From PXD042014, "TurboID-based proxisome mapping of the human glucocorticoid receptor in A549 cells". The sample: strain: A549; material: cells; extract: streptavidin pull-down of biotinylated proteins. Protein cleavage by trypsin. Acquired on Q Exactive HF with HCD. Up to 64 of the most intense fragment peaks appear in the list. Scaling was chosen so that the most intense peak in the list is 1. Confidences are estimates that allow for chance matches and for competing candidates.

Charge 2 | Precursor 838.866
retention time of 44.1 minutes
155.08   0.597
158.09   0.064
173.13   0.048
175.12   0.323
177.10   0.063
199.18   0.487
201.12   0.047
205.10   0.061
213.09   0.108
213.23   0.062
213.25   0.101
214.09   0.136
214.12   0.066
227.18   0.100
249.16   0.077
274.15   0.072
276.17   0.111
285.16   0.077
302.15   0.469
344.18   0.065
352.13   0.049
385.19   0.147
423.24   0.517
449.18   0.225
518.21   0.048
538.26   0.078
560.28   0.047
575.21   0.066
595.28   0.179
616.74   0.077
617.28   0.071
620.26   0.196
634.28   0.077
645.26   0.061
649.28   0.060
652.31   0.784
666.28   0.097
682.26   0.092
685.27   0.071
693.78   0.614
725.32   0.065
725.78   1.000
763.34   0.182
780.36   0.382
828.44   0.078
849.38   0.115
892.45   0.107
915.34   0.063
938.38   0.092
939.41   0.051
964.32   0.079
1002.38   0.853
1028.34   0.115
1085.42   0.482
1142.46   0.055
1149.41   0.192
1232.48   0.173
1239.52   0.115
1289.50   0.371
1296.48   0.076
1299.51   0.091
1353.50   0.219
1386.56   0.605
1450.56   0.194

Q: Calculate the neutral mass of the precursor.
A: Subtract 1.00728 from the m/z and multiply the result by 2: 1675.717 Da.

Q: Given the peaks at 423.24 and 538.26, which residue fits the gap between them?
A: gap=115.02; residue=aspartate (D); residue mass=115.03

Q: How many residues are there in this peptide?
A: 14 residues long.

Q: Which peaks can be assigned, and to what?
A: 175.12 (y1) | 276.17 (y2) | 423.24 (y3) | 538.26 (y4) | 595.28 (y5) | 652.31 (y6) | 780.36 (y7) | 1002.38 (y8) | 1149.41 (y9) | 575.21 (y9 2+) | 1296.48 (y10) | 1353.50 (y11) | 1450.56 (y12) | 725.78 (y12 2+) | 227.18 (b2) | 158.09 (y1-NH3) | 763.34 (y7-NH3) | 1085.42 (y9-CH4SO) | 1232.48 (y10-CH4SO) | 1289.50 (y11-CH4SO) | 1386.56 (y12-CH4SO) | 693.78 (y12-CH4SO 2+) | 199.18 (a2) | 155.08 (int PG) | 177.10 (int GF-CO) | 205.10 (int GF) | 302.15 (int PGF) | 352.13 (int GFM[Oxidation]) | 449.18 (int PGFM[Oxidation])

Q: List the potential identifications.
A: IIPGFM[Oxidation]C[Cysteinyl]QGGDFTR [0.90]

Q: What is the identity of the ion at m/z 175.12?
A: What appears at m/z 175.12 is y1, namely the last residue (R), charge 1+.

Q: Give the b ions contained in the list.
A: b2.

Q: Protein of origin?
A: Peptidyl-prolyl cis-trans isomerase A-like 4F (PPIAL4F, P0DN26), residues 56 to 69; number of other genes with the same peptide: 5.

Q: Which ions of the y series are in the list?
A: y1, y2, y3, y4, y5, y6, y7, y8, y9, y10, y11 and y12.